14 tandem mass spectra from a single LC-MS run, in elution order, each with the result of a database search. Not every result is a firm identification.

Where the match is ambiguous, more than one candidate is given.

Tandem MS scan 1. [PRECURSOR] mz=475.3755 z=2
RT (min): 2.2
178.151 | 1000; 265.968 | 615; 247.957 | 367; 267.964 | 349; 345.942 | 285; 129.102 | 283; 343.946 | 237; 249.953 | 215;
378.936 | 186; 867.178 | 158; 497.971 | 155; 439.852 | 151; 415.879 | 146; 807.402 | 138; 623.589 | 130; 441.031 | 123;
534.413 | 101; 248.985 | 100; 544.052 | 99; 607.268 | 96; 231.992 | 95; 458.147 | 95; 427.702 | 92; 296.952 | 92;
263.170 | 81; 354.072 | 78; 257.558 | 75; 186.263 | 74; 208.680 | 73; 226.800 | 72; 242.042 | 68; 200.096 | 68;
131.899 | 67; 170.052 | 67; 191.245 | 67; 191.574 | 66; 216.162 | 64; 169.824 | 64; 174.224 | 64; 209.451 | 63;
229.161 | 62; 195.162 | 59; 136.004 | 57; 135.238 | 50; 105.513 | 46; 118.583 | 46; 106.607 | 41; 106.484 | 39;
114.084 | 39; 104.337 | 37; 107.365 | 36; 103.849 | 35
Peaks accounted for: nothing assigned
Best candidate: no confident match

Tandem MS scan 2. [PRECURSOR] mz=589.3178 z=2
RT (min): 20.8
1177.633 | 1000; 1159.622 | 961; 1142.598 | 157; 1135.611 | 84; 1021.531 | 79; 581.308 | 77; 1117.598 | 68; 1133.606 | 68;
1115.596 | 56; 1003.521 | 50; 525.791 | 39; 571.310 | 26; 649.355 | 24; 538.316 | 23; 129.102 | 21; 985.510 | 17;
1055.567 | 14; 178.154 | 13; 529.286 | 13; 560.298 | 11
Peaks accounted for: b(4) (529.29), y(5) (649.36), b(8)-H2O (985.51), b(8) (1003.52), y(8) (1021.53), precursor (1177.63)
Best candidate: RTRDGFRNR - fairly confident
Monoisotopic mass: 1176.6224 Da
Matched intensity: 42%
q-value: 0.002

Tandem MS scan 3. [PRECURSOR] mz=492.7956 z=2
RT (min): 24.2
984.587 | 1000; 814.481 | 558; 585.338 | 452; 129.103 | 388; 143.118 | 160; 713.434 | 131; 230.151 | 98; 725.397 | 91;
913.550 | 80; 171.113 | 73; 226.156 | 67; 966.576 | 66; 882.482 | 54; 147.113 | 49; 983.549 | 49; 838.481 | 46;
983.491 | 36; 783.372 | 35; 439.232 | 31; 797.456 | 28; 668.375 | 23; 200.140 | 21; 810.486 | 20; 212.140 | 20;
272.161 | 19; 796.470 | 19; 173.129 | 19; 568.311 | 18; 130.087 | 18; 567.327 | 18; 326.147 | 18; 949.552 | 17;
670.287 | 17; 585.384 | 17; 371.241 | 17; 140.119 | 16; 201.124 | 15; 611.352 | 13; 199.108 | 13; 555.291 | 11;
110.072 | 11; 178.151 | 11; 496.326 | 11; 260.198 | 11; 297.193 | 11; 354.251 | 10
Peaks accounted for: y(1)-H2O (129.10), y(1)-NH3 (130.09), a(2) (143.12), y(1) (147.11), b(2) (171.11), int. VT-CO (173.13), int. VT (201.12), int. TK-H2O (212.14), int. KP (226.16), int. TK (230.15), y(2) (260.20), b(3) (272.16), int. PNN (326.15), int. PNNI (439.23), y(5)-NH3 (568.31), y(5) (585.34), b(6) (611.35), y(6) (713.43), b(7) (725.40), y(7)-H2O (796.47), y(7)-NH3 (797.46), a(8) (810.49), y(7) (814.48), b(8) (838.48), y(8) (913.55), precursor (984.59)
Best candidate: AVTKPNNIK - confident
Monoisotopic mass: 983.5764 Da
Matched intensity: 88%
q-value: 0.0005

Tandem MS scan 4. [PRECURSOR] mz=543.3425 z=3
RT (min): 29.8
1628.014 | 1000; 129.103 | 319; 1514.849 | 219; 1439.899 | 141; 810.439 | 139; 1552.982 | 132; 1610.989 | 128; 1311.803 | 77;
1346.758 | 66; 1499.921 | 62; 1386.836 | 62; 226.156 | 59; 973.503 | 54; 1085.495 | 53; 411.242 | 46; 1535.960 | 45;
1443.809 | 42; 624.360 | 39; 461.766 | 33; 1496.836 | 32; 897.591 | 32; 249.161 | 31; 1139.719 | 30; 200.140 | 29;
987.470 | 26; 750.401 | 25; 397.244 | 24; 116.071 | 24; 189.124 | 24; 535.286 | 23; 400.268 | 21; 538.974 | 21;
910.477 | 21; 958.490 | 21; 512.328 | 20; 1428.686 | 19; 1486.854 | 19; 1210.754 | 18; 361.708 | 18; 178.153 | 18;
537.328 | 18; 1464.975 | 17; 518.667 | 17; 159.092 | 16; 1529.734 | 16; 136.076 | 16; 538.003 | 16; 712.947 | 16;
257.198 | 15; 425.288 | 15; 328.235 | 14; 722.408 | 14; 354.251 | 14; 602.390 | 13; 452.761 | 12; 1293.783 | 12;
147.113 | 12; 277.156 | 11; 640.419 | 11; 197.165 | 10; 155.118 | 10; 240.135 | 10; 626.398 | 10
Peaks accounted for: y(2) (189.12), y(6) (602.39), b(8) (897.59), b(10) (1139.72), b(11) (1210.75), b(12)-H2O (1293.78), b(12) (1311.80), y(13) (1386.84), b(13) (1439.90), y(14) (1499.92), b(14)-NH3 (1535.96), b(14) (1552.98), precursor (1628.01)
Best candidate: KLEKAKAKELATKLG - confident
Monoisotopic mass: 1627.0032 Da
Matched intensity: 47%
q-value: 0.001

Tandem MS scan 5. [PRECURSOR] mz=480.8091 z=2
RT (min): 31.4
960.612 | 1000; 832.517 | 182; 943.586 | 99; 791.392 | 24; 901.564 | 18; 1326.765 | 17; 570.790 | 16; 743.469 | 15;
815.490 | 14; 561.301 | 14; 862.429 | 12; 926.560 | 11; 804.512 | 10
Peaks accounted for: b(6) (743.47), y(7) (804.51), precursor (960.61)
Best candidate: RLFGIRAK - fairly confident
Monoisotopic mass: 959.6029 Da
Matched intensity: 72%
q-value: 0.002

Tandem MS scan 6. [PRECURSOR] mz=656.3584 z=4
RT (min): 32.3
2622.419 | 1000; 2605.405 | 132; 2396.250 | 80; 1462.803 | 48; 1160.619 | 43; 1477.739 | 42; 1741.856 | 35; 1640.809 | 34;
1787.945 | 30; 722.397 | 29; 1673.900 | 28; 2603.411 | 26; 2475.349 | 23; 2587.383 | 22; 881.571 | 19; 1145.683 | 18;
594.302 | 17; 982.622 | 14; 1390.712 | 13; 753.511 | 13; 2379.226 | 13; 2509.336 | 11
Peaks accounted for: y(5) (594.30), y(6) (722.40), b(6) (753.51), b(7) (881.57), b(8) (982.62), b(9) (1145.68), y(10) (1160.62), y(12) (1390.71), b(12) (1462.80), y(13) (1477.74), y(14) (1640.81), b(14) (1673.90), y(15) (1741.86), b(15) (1787.95), y(20)-NH3 (2379.23), y(20) (2396.25), y(21) (2509.34), precursor (2622.42)
Best candidate: LIKRNKQTYSTEPNNLKARNSF - confident
Monoisotopic mass: 2621.4038 Da
Matched intensity: 88%
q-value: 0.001

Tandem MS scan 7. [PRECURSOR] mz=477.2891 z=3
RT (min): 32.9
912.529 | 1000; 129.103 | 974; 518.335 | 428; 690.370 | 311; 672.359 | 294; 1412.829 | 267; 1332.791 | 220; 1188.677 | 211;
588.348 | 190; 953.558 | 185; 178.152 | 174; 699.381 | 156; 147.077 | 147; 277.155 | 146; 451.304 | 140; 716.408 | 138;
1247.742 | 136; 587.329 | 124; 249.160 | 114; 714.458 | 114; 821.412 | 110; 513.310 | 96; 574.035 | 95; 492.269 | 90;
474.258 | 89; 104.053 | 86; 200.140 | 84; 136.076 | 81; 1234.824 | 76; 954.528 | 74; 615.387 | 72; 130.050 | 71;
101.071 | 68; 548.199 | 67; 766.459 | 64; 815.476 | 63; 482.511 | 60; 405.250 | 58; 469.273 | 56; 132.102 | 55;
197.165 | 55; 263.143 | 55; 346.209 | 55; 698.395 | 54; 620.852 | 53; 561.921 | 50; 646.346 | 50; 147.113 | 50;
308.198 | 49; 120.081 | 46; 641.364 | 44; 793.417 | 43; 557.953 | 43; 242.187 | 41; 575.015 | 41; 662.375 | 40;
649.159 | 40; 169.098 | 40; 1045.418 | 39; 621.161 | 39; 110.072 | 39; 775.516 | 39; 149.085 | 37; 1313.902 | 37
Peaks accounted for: immonium Q (101.07), y(1)-NH3 (130.05), immonium Y (136.08), y(1) (147.08), b(2) (242.19), b(5)^2 (308.20), y(3) (346.21), b(3) (405.25), y(9)^2 (513.31), b(4) (518.34), y(5) (588.35), b(5) (615.39), y(6)-NH3 (699.38), b(6) (714.46), y(6) (716.41), y(7) (815.48), y(8) (912.53), y(10) (1188.68)
Best candidate: KLYLPVQNKAKQ - confident
Monoisotopic mass: 1428.8453 Da
Matched intensity: 38%
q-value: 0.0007

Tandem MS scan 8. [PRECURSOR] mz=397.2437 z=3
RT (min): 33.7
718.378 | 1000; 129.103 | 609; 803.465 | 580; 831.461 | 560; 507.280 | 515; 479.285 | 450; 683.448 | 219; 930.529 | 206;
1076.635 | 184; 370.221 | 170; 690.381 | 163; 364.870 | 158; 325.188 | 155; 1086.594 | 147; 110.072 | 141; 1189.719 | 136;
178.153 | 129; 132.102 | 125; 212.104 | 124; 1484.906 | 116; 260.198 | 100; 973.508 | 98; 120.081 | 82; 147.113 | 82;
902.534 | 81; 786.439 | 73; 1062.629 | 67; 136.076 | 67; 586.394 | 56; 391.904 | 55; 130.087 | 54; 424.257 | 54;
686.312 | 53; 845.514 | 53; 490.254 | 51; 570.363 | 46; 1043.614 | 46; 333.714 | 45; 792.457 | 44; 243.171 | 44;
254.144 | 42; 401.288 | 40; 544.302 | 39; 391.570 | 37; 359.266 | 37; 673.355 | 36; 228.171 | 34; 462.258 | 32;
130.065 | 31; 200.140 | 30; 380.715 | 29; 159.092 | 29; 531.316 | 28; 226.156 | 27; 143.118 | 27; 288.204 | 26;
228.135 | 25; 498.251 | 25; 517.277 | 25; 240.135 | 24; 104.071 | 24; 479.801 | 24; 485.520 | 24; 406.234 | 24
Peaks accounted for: immonium H (110.07), b(2)-NH3^2 (120.08), y(1) (132.10), int. NI-CO (200.14), int. PN (212.10), int. NI (228.14), int. VK (228.17), y(2)-NH3 (243.17), b(4)^2 (254.14), y(2) (260.20), int. PNI (325.19), y(6)-NH3^2 (333.71), y(3) (359.27), b(3) (370.22), precursor-NH3^3 (391.57), int. PNIV (424.26), a(4) (479.29), b(4)-NH3 (490.25), b(4) (507.28), y(5) (586.39), y(6) (683.45), a(6) (690.38), b(6) (718.38), a(7) (803.47), b(7) (831.46), a(8) (902.53), b(8) (930.53), precursor (1189.72)
Best candidate: RVNHPNIVKL - confident
Monoisotopic mass: 1188.7091 Da
Matched intensity: 67%
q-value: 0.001

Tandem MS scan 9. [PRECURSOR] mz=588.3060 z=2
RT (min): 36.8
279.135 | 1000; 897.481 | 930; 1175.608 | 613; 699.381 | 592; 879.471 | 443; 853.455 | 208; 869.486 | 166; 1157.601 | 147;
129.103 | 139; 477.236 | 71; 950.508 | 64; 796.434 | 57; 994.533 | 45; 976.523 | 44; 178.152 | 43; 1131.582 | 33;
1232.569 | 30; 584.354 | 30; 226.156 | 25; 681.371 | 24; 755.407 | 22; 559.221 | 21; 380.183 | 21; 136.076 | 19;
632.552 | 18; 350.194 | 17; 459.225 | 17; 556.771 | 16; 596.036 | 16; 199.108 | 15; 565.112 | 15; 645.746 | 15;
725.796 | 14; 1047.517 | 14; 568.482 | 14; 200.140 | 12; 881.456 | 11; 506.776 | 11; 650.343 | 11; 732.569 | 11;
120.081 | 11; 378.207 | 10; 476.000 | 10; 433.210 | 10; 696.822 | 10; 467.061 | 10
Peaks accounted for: immonium Y (136.08), int. PT (199.11), y(2) (279.14), b(6)^2 (350.19), y(3) (380.18), y(4)-H2O (459.23), y(4) (477.24), b(5) (584.35), b(6)-H2O (681.37), b(6) (699.38), b(7) (796.43), a(8) (869.49), b(8)-H2O (879.47), b(8) (897.48), b(9)-H2O (976.52), b(9) (994.53), y(9) (1047.52), precursor (1175.61)
Best candidate: KREGIDPTPY - confident
Monoisotopic mass: 1174.5982 Da
Matched intensity: 81%
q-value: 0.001

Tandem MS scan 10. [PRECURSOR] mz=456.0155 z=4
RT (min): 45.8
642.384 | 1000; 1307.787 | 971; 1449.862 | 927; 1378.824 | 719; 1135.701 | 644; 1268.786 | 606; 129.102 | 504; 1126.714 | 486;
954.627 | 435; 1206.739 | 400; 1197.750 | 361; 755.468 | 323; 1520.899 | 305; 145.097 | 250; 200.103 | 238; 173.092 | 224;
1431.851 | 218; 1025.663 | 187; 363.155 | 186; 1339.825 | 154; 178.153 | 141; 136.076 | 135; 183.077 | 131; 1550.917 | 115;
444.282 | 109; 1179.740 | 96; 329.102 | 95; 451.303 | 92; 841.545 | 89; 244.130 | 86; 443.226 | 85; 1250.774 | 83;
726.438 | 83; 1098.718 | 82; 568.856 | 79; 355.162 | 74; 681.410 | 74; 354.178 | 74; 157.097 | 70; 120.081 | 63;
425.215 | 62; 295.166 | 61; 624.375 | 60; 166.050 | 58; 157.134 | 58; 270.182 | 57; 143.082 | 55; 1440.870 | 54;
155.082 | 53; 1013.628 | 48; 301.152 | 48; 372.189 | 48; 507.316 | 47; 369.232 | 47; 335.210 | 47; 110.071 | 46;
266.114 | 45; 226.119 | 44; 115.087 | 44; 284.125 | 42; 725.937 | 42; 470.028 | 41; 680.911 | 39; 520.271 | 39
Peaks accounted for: int. AA-CO (115.09), immonium F (120.08), immonium Y (136.08), int. AA (143.08), int. TA-CO (145.10), int. TA-H2O (155.08), int. TA (173.09), b(2)-NH3 (183.08), b(2) (200.10), int. TAA-H2O (226.12), int. TAA (244.13), b(3)-NH3 (284.13), y(2) (295.17), b(3) (301.15), b(4)-H2O (354.18), b(4)-NH3 (355.16), b(4) (372.19), b(5)-H2O (425.22), b(5) (443.23), y(12)-H2O^2 (680.91), y(9) (1135.70), y(10) (1206.74), y(11) (1307.79), y(12) (1378.82), y(13)-H2O (1431.85), y(13) (1449.86), y(14) (1520.90)
Best candidate: AQTAAATAPRIKKFAIY - confident
Monoisotopic mass: 1820.0309 Da
Matched intensity: 50%
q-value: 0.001

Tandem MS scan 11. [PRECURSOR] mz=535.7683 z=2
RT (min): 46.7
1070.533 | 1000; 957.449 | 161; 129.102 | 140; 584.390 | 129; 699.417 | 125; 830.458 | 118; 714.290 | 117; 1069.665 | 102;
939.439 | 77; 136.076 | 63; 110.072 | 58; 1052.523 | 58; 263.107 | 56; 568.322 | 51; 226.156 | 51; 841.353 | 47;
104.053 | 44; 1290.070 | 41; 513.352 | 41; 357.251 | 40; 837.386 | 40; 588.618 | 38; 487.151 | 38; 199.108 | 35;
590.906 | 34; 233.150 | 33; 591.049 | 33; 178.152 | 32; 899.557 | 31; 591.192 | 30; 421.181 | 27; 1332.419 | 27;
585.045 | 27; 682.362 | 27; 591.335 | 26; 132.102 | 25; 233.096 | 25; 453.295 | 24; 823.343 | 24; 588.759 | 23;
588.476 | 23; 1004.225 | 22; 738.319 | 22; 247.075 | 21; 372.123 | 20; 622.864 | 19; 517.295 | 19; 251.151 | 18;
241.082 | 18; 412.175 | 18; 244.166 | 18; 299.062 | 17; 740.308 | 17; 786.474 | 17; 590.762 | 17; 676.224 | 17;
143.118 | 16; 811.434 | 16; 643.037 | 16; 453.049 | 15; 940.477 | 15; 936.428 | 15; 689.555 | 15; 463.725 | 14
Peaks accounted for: immonium M (104.05), y(1) (132.10), b(2) (241.08), y(3) (357.25), b(3) (372.12), int. ARPK (453.30), b(4) (487.15), y(4) (513.35), y(5) (584.39), y(6) (699.42), b(6) (714.29), y(7) (830.46), b(8) (939.44), precursor (1070.53)
Best candidate: (pyro)-QEMDARPKL - confident
Monoisotopic mass: 1069.5226 Da
Matched intensity: 51%
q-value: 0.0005
Further peaks fit a co-eluting peptide: MEDVHQTLV/2 at m/z 536.26, with b(6) (740.31), y(7) (811.43), b(7) (841.35), y(8) (940.48)

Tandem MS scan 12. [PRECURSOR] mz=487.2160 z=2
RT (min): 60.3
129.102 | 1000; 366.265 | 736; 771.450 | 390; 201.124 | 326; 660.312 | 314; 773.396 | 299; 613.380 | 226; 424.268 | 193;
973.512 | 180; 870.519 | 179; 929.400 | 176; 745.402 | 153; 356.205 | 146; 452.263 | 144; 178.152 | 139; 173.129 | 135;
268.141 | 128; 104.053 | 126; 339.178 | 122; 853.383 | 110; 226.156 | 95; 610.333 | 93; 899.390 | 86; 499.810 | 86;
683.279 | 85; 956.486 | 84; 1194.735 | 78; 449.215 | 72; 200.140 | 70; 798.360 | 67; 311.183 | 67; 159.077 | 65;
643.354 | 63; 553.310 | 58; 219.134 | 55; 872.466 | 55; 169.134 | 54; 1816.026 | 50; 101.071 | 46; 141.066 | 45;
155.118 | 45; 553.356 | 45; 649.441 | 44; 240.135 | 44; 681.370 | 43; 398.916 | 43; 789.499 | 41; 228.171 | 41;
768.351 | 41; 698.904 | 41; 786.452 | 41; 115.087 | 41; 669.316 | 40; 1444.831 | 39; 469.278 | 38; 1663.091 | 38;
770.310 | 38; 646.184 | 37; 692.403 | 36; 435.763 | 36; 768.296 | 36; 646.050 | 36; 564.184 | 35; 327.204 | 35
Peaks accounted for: nothing assigned
Best candidate: not identified

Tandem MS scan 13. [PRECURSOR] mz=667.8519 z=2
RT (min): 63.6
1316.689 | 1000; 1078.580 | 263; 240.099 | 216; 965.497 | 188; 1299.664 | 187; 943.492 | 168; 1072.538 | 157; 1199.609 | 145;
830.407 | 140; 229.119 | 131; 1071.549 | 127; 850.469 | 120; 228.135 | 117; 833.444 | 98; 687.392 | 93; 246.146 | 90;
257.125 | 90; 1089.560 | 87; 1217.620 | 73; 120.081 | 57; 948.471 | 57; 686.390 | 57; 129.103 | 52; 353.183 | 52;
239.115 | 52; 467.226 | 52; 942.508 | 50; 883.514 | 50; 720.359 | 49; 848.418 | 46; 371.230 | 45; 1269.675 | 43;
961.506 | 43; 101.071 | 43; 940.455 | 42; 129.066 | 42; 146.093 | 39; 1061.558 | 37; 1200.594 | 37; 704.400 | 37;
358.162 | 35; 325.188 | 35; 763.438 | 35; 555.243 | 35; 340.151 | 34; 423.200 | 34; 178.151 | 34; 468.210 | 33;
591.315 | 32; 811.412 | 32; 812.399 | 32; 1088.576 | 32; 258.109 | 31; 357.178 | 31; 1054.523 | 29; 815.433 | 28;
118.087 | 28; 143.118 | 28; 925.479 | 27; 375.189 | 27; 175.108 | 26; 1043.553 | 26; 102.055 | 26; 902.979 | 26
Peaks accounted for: a(1) (101.07), immonium E (102.06), y(1) (118.09), immonium F (120.08), y(2)-H2O (228.14), y(2)-NH3 (229.12), b(2)-H2O (239.12), b(2)-NH3 (240.10), y(2) (246.15), b(2) (257.13), int. EQ (258.11), b(3)-NH3 (353.18), y(3)-H2O (357.18), y(3)-NH3 (358.16), y(3) (375.19), b(4)-H2O (467.23), b(4)-NH3 (468.21), b(5)-NH3 (555.24), y(6) (763.44), b(7)-NH3 (830.41), y(7)-NH3 (833.44), y(7) (850.47), b(8)-H2O (942.51), b(8)-NH3 (943.49), y(8)-NH3 (948.47), y(8) (965.50), y(9)-NH3 (1061.56), b(9)-H2O (1071.55), b(9)-NH3 (1072.54), y(9) (1078.58), b(9) (1089.56), b(10)-H2O (1199.61), b(10)-NH3 (1200.59), b(10) (1217.62)
Best candidate: QQLDSKFLEQV - confident
Monoisotopic mass: 1333.6878 Da
Matched intensity: 56%
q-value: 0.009

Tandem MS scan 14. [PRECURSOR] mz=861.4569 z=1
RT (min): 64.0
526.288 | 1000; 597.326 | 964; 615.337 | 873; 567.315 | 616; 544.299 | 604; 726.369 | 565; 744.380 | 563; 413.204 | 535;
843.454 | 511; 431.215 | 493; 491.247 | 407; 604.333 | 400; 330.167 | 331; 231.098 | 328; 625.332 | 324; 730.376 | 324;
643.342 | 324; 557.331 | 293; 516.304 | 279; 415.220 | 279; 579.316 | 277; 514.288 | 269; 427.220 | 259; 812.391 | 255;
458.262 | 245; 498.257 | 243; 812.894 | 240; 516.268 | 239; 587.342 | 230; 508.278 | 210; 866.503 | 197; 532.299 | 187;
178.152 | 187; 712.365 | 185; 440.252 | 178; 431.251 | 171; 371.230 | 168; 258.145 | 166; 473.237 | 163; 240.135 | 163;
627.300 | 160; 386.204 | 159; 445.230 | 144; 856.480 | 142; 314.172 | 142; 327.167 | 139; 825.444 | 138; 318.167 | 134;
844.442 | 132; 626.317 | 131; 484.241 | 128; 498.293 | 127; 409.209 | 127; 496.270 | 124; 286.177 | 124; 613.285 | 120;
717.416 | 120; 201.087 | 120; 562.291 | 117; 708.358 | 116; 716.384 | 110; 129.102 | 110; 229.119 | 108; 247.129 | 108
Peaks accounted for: int. AE (201.09), y(2)-H2O (229.12), b(2) (231.10), y(2) (247.13), int. TLA (286.18), int. LAE (314.17), y(3) (318.17), b(3) (330.17), b(4)-H2O (413.20), int. TLAE (415.22), b(4) (431.22), y(4) (431.25), y(5)-H2O (514.29), a(5) (516.30), b(5)-H2O (526.29), y(5) (532.30), b(5) (544.30), a(6) (587.34), b(6)-H2O (597.33), b(6) (615.34), a(7) (716.38), b(7)-H2O (726.37), b(7) (744.38), precursor-H2O (843.45)
Best candidate: TEVTLAEV - confident
Monoisotopic mass: 860.4491 Da
Matched intensity: 52%
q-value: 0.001

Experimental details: Sample: Homo sapiens. Immunopeptidomics of the human ECN90 beta-cell line, resting or exposed to interferon-alpha, to see how the cytokine changes the HLA class I peptide repertoire. Only interferon-alpha-treated runs are present in this subset, with biological replicates split into odd and even HPLC fractions. Experimental condition: strain: ECN90 beta-cell line; material: pancreatic beta cells; treatment: interferon-alpha; fraction: odd HPLC fractions pool. The peptides went into the measurement without being digested by a protease. The mass spectrometer used for acquisition was Q Exactive HF.